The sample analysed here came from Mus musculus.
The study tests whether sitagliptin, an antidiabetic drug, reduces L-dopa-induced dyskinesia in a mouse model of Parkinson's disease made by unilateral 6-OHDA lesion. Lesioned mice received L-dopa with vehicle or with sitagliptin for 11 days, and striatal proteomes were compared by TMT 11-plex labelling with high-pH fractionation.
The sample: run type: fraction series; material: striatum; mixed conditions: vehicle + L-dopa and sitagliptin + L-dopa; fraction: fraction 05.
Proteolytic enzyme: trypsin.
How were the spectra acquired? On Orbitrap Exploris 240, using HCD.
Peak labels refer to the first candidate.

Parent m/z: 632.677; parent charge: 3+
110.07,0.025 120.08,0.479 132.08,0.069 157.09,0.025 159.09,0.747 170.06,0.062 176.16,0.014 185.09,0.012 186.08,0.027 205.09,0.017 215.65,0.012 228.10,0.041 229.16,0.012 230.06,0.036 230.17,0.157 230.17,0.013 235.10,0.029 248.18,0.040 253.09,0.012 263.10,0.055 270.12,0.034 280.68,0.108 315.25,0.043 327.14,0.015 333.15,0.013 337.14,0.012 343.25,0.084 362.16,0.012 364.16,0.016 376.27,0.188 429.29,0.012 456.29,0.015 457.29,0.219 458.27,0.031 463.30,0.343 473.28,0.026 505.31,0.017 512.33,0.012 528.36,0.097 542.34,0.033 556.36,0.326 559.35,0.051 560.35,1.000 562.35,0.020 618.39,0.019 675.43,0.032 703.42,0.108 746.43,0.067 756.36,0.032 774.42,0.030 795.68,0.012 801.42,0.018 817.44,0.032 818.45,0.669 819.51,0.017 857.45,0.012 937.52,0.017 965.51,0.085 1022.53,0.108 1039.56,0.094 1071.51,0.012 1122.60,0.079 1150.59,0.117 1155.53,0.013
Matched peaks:
y1: 376.27
y2: 463.30
y3: 560.35
y3 2+: 280.68
y4: 746.43
b1: 343.25
b2: 457.29
b3: 556.36
b4: 703.42
b5: 818.45
b6: 965.51
b7: 1022.53
b8: 1150.59
y3-H2O: 542.34
b5-NH3: 801.42
a1: 315.25
a2: 429.29
a3: 528.36
a4: 675.43
a6: 937.52
a8: 1122.60
internal-PS-CO: 157.09
internal-PS: 185.09
internal-GQ: 186.08
internal-FG: 205.09
internal-FD-CO: 235.10
internal-FD: 263.10
internal-FGQ: 333.15
internal-VFD: 362.16
F immonium: 120.08
W immonium: 159.09
tag ion: 230.17
Candidates:
* [+229.1629]-INVFDFGQWPSK[+229.1629] (confident)
PTMs: a TMT 6/10/11-plex tag on the N-terminus and a TMT 6/10/11-plex tag on K12 | Chemical formula: C85[13C]8H136N18[15N]2O22 | Theoretical neutral mass: 1895.0347 Da | Matched intensity: 86% | Bond coverage: 11 of 11 | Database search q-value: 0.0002 | From protein: NFX1-type zinc finger-containing protein 1 (Znfx1, Q8R151) | Protein positions: 575-586 | Species: Mus musculus